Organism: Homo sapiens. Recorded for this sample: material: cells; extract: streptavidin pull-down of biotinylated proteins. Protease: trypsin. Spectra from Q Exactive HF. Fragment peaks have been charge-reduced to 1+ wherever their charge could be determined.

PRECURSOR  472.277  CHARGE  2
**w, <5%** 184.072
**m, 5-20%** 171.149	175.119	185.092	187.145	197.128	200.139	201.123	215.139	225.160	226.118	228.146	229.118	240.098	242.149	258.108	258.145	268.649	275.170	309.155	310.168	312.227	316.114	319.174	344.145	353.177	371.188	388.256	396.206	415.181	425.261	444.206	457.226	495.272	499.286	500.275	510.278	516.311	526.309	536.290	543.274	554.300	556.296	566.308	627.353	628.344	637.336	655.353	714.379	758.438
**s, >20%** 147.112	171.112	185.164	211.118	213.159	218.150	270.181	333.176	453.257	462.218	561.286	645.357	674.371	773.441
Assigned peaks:
y1: 147.112
y2: 218.150
y3: 333.176
y4: 462.218
y5: 561.286
y6: 674.371
y7: 773.441
b2: 171.112
b3: 270.181
y2-H2O: 200.139
y2-NH3: 201.123
y4-H2O: 444.206
y5-H2O: 543.274
int VI-CO: 185.164
int VI: 213.159
int VE: 229.118
int VVI: 312.227
int EDA: 316.114
int VED: 344.145
int VEDA: 415.181
int IVED: 457.226
Putative peptide: AVVIVEDAK
Match confidence: 0.99
Modified residues: none
Chemical formula: C42H74N10O14
Calculated mass: 942.5386 Da
Bond coverage: 7 of 8
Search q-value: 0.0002
Observed mass: 942.539 Da
Termini: one end was not made by the enzyme
Stretches of unproven order: A1-V2